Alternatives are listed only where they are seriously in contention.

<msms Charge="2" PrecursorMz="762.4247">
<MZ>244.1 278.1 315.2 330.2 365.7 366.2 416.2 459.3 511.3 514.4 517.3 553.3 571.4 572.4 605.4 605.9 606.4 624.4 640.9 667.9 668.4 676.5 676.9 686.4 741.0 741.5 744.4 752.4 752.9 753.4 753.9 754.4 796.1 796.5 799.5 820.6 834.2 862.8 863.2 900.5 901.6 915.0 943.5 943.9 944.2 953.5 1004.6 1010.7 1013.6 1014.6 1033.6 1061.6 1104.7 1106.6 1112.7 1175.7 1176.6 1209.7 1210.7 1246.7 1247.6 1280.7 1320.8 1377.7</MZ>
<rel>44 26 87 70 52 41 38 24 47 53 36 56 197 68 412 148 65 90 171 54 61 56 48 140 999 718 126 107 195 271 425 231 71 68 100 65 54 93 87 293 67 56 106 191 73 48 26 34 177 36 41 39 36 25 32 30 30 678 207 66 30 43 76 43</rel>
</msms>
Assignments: 514.4 y6 | 571.4 y7 +G | 686.4 y8 +D | 799.5 y9 +L | 900.5 y10 +T | 1013.6 y11 +I | 1112.7 y12 +V | 1209.7 y13 +P | 605.4 y13++ | 1280.7 y14 +A | 640.9 y14++ | 676.5 y15++ +A | 244.1 b3 +TAA | 315.2 b4 +A | 511.3 b6 +PV | 624.4 b7 +I | 953.5 b10 +TLD | 1010.7 b11 +G | 1320.8 b15 | 1377.7 b16 +G | 553.3 y7-H2O | 668.4 y8-H2O | 820.6 b9-H2O | 753.4 parent-H2O++ | 572.4 y7 isotope | 901.6 y10 isotope | 1014.6 y11 isotope | 1210.7 y13 isotope
Interpretation: TAAAPVITLDGPGGVGK [firm, 99%]
Modifications: none; Chemical formula: C67H114N18O22; Theoretical neutral mass: 1522.8355 Da; Explained intensity: 45%; Cleavages seen: 12 of 16; Measured neutral mass: 1522.835 Da; Order taken from the database: T1-A2, P12-V15

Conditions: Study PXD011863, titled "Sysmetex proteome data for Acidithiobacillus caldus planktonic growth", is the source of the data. Species: Acidithiobacillus caldus. Sample conditions: material: planktonic cells. Enzyme used for proteolysis: trypsin. Acquisition was done on LTQ Orbitrap Elite. Fragments were measured at unit resolution, so match them within 0.5 m/z.